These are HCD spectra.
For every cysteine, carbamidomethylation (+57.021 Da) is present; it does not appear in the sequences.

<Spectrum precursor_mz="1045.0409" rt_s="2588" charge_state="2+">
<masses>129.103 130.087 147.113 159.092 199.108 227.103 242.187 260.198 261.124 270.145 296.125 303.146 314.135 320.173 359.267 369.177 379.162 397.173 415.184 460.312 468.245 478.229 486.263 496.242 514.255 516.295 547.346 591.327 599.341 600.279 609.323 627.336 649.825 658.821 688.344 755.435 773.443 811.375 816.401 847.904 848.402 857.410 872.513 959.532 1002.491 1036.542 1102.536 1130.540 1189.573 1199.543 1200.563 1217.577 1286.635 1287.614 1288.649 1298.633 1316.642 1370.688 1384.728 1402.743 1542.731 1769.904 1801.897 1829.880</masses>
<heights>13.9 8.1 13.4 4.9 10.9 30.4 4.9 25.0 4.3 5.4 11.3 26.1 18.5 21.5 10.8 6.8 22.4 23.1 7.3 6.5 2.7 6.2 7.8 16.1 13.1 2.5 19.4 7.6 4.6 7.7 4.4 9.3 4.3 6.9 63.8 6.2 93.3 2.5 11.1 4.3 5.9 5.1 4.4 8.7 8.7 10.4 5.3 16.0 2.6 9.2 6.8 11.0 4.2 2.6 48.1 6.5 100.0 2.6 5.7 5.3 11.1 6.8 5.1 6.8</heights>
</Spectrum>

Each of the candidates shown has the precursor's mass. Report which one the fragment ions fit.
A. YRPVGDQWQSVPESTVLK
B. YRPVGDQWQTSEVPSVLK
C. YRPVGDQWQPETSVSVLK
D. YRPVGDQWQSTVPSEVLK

A, namely YRPVGDQWQSVPESTVLK.

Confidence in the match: 99%
Fragment matches: 147.113 is y1 +K; 260.198 is y2 +L; 359.267 is y3 +V; 460.312 is y4 +T; 547.346 is y5 +S; 773.443 is y7 +PE; 872.513 is y8 +V; 1769.904 is y16; 320.173 is b2 +YR; 516.295 is b4 +PV; 688.344 is b6 +GD; 816.401 is b7 +Q; 1002.491 is b8 +W; 1130.540 is b9 +Q; 1217.577 is b10 +S; 1316.642 is b11 +V; 658.821 is b11²⁺; 1542.731 is b13 +PE; 1829.880 is b16 +STV; 129.103 is y1-H2O; 130.087 is y1-NH3; 242.187 is y2-H2O; 755.435 is y7-H2O; 303.146 is b2-NH3; 600.279 is b10-H2O²⁺; 1298.633 is b11-H2O; 649.825 is b11-H2O²⁺; 1189.573 is a10; 1288.649 is a11; 1801.897 is a16; 199.108 is internal-PE-CO; 227.103 is internal-PE; 296.125 is internal-PES-H2O; 314.135 is internal-PES; 369.177 is internal-PVGD; 415.184 is internal-PEST; 514.255 is internal-PESTV; 627.336 is internal-PESTVL; 159.092 is imm(W)